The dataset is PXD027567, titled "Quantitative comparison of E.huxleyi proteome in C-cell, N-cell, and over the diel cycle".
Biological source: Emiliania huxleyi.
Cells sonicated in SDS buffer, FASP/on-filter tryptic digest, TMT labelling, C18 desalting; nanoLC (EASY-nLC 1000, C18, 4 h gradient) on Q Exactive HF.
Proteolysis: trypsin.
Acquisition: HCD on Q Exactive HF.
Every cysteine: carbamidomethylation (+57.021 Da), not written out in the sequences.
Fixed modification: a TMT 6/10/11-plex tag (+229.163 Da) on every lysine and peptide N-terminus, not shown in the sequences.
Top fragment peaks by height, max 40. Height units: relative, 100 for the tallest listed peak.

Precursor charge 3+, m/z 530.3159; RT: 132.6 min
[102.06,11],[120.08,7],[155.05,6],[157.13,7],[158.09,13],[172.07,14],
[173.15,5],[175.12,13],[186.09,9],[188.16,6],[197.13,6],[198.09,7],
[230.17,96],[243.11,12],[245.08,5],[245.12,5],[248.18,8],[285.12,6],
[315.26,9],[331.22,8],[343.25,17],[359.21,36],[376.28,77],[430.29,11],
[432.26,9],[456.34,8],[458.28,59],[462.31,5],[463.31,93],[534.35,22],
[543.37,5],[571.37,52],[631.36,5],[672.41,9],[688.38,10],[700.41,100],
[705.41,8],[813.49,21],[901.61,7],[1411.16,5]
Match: EVLELAGNASK
P(correct): 99%
Error: +1.3 ppm
Share of listed intensity explained: 83%
Backbone bonds with an ion: 9 of 10
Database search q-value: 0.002
Organism: Emiliania huxleyi
Specificity: one end was not made by the enzyme
Residues whose order the peaks leave open: G7-N8
Peak annotations: 102.06: imm(E), 158.09: internal NA-CO, 172.07: internal GN, 186.09: internal NA, 230.17: tag ion, 243.11: internal AGN, 331.22: a1, 359.21: b1, 376.28: y1, 430.29: a2, 458.28: b2, 463.31: y2, 534.35: y3, 543.37: a3, 571.37: b3, 631.36: y4-NH3, 672.41: a4, 688.38: y5-NH3, 700.41: b4, 705.41: y5, 813.49: b5